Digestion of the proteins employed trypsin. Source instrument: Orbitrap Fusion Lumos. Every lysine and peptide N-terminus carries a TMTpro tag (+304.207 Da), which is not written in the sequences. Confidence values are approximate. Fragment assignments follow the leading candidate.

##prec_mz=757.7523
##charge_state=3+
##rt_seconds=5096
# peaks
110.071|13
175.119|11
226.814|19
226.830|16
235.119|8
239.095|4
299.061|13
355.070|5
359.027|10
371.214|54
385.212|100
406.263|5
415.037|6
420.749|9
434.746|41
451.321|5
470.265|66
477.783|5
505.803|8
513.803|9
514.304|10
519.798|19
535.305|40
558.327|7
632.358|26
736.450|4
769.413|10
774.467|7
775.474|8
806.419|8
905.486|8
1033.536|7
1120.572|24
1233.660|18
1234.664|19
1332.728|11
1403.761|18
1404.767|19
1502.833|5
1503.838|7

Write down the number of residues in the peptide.
Peptide length = 17 residues.

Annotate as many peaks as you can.
ion	m/z
immonium H	110.07
y(1)	175.12
int. PH	235.12
b(4)++	385.21
b(1)	406.26
b(5)++	434.75
b(6)++	470.27
b(7)++	519.80
b(2)	535.31
b(3)	632.36
b(4)	769.41
y(6)	806.42
y(7)	905.49
y(8)	1033.54
y(9)	1120.57
y(10)	1233.66
y(10) iso1	1234.66
y(11)	1332.73
y(12)	1403.76
y(12) iso1	1404.77
y(13)	1502.83
y(13) iso1	1503.84

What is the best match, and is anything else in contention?
TEPHVAVLSQVQQFLDR
Probability: 99%
Not ruled out: none in contention

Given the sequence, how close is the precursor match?
Error +0.3 ppm vs. calculated m/z 757.7521.

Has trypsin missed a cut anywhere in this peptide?
The peptide contains none.